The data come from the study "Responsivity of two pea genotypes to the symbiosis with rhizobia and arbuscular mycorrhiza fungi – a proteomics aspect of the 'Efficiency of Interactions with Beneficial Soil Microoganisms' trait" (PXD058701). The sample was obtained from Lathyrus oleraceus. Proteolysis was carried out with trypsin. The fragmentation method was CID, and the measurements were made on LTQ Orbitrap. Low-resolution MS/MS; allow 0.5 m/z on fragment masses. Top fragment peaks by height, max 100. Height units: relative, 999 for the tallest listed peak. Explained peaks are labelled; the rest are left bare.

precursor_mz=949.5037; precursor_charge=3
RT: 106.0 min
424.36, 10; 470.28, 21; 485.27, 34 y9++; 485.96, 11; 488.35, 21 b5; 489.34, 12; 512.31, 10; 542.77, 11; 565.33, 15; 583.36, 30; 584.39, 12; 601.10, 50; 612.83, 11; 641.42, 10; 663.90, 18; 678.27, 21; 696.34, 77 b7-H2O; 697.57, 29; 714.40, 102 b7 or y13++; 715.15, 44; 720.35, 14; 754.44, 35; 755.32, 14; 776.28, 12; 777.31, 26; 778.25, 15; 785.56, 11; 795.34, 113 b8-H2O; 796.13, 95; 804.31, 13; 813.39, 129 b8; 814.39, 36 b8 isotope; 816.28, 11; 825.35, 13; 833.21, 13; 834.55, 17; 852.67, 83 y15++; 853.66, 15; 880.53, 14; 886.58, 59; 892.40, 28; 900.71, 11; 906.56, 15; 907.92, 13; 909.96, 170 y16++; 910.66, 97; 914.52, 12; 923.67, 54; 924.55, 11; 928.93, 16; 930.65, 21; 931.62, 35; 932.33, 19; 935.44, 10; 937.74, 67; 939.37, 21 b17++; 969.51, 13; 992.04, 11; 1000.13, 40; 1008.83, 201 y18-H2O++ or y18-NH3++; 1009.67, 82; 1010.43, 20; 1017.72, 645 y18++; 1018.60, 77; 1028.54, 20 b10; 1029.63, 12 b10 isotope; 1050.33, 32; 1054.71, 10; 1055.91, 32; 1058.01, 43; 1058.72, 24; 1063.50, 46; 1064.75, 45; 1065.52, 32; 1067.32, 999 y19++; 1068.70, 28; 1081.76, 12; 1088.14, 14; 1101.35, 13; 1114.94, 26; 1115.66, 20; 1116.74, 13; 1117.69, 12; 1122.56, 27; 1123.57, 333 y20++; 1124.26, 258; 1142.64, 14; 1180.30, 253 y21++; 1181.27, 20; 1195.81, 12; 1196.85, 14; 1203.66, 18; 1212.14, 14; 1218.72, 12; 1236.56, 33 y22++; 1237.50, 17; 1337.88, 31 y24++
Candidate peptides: {"ATSDLLLVQSDLYTLEDGSVIRNPAR": "near certain"}
Elemental formula: C123H204N34O43 | Calculated monoisotopic mass: 2845.4822 Da | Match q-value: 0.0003 | From protein: UTP--glucose-1-phosphate uridylyltransferase (KIW84_021447, A0A9D4Y9Y0) | Measured neutral mass: 2845.489 Da | Order taken from the database: A1-T2, S3-D4, Q9-S10, L12-D17, G18-R26